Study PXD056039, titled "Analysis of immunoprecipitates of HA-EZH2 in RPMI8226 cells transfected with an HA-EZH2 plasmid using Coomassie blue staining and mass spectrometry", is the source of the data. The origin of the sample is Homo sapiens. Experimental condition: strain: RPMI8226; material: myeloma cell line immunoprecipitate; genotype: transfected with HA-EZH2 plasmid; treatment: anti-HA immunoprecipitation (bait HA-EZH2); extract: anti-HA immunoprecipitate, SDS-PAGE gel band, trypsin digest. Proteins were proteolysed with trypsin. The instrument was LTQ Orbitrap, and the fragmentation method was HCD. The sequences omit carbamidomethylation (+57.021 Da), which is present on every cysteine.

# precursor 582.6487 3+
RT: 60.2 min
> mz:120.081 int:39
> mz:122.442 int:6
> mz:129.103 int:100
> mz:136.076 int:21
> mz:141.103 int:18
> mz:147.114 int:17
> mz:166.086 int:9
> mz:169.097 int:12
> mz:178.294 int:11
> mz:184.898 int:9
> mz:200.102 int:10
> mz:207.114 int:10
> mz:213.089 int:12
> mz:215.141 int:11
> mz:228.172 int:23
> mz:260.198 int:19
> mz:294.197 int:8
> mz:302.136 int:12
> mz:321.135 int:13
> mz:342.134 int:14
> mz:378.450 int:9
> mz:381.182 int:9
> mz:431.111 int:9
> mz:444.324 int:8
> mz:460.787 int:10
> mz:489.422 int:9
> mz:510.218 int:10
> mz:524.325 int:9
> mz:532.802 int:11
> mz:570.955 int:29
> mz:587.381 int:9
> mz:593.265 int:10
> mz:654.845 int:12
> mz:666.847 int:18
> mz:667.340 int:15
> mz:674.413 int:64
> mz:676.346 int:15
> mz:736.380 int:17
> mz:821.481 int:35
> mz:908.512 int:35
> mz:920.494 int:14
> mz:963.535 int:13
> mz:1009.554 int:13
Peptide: VKPAPDETSFSE(me)ALLK (prob. 0.90)
Mods: methylation on E12
Formula: C79H128N18O26
Calculated mass: 1744.9247 Da
Precursor error: -0.3 ppm
Explained intensity: 64%
Bonds covered: 9 of 15
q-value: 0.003
From protein: Interleukin enhancer-binding factor 2 (ILF2, Q12905)
Neutral mass: 1744.924 Da
Order not fixed by the main ion series: V1-K2, P3-E7, A13-L14
Annotation: 147.114 -> y1; 260.198 -> y2; 444.324 -> y4; 587.381 -> y5; 294.197 -> y5^2; 674.413 -> y6; 821.481 -> y7; 908.512 -> y8; 1009.554 -> y9; 228.172 -> b2; 129.103 -> y1-H2O; 666.847 -> y12-H2O^2; 667.340 -> y12-NH3^2; 141.103 -> int. PA-CO; 169.097 -> int. PA; 213.089 -> int. PD; 302.136 -> int. SE(me)A; 342.134 -> int. PDE; 381.182 -> int. PAPD; 120.081 -> Imm-F